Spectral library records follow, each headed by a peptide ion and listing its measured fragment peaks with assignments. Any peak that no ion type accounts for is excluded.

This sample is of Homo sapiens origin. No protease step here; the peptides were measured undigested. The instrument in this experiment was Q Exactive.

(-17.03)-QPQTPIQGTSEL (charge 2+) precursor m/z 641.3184
132.102;100 [y1+] 209.092;22 [b2+] 243.134;44 [y2-H2O+] 337.153;56 [b3+] 339.203;44 [PIQ internal] 420.183;21 [b4-H2O+] 438.199;81 [b4+] 648.334;39 [b6+]
833.422;50 [b8+] 844.446;35 [y8+]
Estimated probability: 0.99

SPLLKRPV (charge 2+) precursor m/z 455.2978
157.097;22 [a2+] 185.092;26 [b2+] 215.139;9 [y2+] 280.166;8 [b3-H2O+] 371.238;8 [y3+] 411.256;8 [b4+] 446.295;15 [precursor-H2O++] 446.785;9 [precursor-NH3++]
499.335;50 [y4+] 612.419;100 [y5+] 725.503;85 [y6+] 822.555;98 [y7+]
Estimated probability: 0.99